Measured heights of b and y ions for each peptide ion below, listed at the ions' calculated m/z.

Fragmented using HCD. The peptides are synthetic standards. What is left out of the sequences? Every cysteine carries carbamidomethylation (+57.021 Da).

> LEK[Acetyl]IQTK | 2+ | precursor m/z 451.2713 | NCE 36
147.113 32 y1
243.134 30 b2
248.160 82 y2
330.208 6 y5^2
376.219 69 y3
413.239 67 b3
489.303 89 y4
526.324 2 b4
659.409 100 y5
788.451 75 y6

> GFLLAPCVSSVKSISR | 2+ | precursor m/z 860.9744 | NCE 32
175.119 10 y1
205.097 13 b2
262.151 2 y2
318.181 42 b3
431.265 9 b4
462.267 5 y4
502.302 4 b5
561.800 5 y10^2
590.362 3 y5
610.327 45 y11^2
645.845 11 y12^2
689.430 2 y6
702.387 5 y13^2
730.403 1 b14^2
776.462 4 y7
863.495 13 y8
962.563 9 y9
1122.594 7 y10
1219.646 100 y11
1290.683 25 y12
1403.767 7 y13

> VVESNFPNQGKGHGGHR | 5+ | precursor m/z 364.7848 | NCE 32
175.119 100 y1
199.144 67 b2
282.143 32 y5^2
310.654 28 y6^2
312.178 14 y2
328.187 18 b3
349.845 5 y10^3
369.199 16 y3
374.702 7 y7^2
382.195 73 y11^3
403.212 43 y8^2
415.219 11 b4
426.221 100 y4
467.242 20 y9^2
498.243 7 y14^3
524.263 85 y10^2
563.280 30 y5
572.790 15 y11^2
620.301 79 y6
748.396 14 y7
805.418 34 y8

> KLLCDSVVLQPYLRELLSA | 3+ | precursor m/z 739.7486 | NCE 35
177.087 62 y2
242.186 2 b2
290.171 5 y3
355.270 6 b3
359.184 2 b6^2
408.718 3 b7^2
458.252 7 b8^2
514.794 2 b9^2
515.301 4 b4
531.303 15 y9^2
532.298 2 y5
630.328 7 b5
717.360 9 b6
801.483 8 y7
816.428 52 b7
843.474 2 b14^2
907.995 6 b15^2
915.497 68 b8
964.546 15 y8
1021.079 4 b17^2
1028.581 18 b9
1061.599 100 y9
1064.595 2 b18^2
1156.639 7 b10
1189.658 5 y10
1302.742 2 y11

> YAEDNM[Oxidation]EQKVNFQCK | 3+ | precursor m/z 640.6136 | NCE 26
235.108 30 b2
307.143 5 y2
364.150 4 b3
435.202 1 y3
462.242 4 y7^2
479.177 1 b4
526.271 2 y8^2
582.270 4 y4
664.310 3 y10^2
696.313 9 y5
721.332 13 y11^2
778.845 26 y12^2
795.382 5 y6
843.367 100 y13^2
878.885 57 y14^2
923.477 2 y7

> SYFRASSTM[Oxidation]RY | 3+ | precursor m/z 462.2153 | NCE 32
182.081 18 y1
251.103 8 b2
338.182 4 y2
485.218 6 y3
494.237 6 y8^2
554.272 6 b4
567.772 100 y9^2
586.265 6 y4
625.309 4 b5
649.303 14 y10^2
673.297 6 y5
712.341 4 b6
760.329 4 y6
831.367 4 y7

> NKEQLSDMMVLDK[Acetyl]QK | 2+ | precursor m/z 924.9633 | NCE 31
147.113 9 y1
243.145 68 b2
275.171 24 y2
372.188 66 b3
445.277 85 y3
500.246 22 b4
560.304 74 y4
613.330 19 b5
673.388 89 y5
700.362 7 b6
772.456 49 y6
815.389 17 b7
867.942 8 y14^2
903.497 34 y7
946.430 6 b8
1034.537 41 y8
1077.470 6 b9
1149.564 36 y9
1176.539 16 b10
1236.596 100 y10
1349.680 42 y11
1477.739 24 y12
1606.781 21 y13

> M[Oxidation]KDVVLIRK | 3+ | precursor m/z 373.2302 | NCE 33
147.113 17 y1
208.653 3 y3^2
265.195 8 y4^2
276.138 15 b2
303.214 17 y2
314.729 2 y5^2
391.165 28 b3
416.298 69 y3
485.824 2 y8^2
490.233 38 b4
529.382 100 y4
589.301 7 b5
628.450 14 y5
727.519 4 y6

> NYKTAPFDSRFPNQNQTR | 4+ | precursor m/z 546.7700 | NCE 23
136.074 10 Y immonium
259.638 2 y4^2
276.167 7 y2
289.650 5 b5^2
323.667 5 y5^2
338.177 24 b6^2
404.225 16 y3
406.208 5 b3
411.711 3 b7^2
443.219 6 b11^3
469.224 6 b8^2
502.749 5 y8^2
518.268 28 y4
536.262 50 y13^3
556.271 4 b14^3
578.293 54 b5
580.800 5 y9^2
590.791 9 b10^2
624.316 28 y10^2
646.327 11 y5
664.325 16 b11^2
675.346 12 b6
681.829 100 y11^2
712.852 4 b12^2
755.363 29 y12^2
769.873 23 b13^2
803.890 21 y13^2
822.414 4 b7

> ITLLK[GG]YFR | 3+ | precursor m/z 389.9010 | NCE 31
175.119 24 y1
215.139 50 b2
322.187 32 y2
328.223 4 b3
364.198 4 y4^2
420.740 12 y5^2
441.307 1 b4
477.282 2 y6^2
485.251 100 y3
727.389 76 y4
840.473 73 y5
953.557 4 y6

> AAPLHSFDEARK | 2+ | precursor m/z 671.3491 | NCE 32
143.081 6 b2
147.113 4 y1
240.134 17 b3
303.214 1 y2
353.218 3 b4
374.251 10 y3
490.277 6 b5
495.244 54 y8^2
503.294 12 y4
551.786 8 y9^2
577.309 4 b6
598.296 3 b11^2
600.312 100 y10^2
618.321 6 y5
635.831 11 y11^2
765.389 14 y6
839.405 4 b8
852.421 60 y7
989.480 36 y8
1102.564 9 y9
1199.617 6 y10

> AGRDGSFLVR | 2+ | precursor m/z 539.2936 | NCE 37
129.066 11 b2
175.119 100 y1
274.187 10 y2
285.167 12 b3
346.162 1 b7^2
387.271 9 y3
400.194 14 b4
402.704 3 b8^2
475.264 5 y8^2
503.775 6 y9^2
534.340 11 y4
544.247 8 b6
621.372 14 y5
678.393 49 y6
691.316 55 b7
793.420 51 y7
804.400 54 b8
903.468 17 b9

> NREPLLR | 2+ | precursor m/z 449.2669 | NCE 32
175.119 100 y1
249.127 4 b4^2
249.674 4 y4^2
271.151 10 b2
288.203 5 y2
392.245 4 y6^2
400.194 35 b3
401.287 4 y3
497.247 11 b4
498.340 71 y4
610.331 60 b5
627.382 26 y5
723.415 36 b6

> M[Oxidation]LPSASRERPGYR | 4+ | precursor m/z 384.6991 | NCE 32
175.119 12 y1
246.632 1 y4^2
261.127 2 b2
324.682 3 y5^2
338.182 1 y2
364.528 4 y9^3
380.195 1 b7^2
389.204 3 y6^2
393.539 14 y10^3
395.204 3 y3
425.890 100 y11^3
463.585 3 y12^3
467.254 47 y7^2
492.257 15 y4
510.770 2 y8^2
546.289 5 y9^2
571.293 1 b10^2
589.805 7 y10^2
638.331 1 y11^2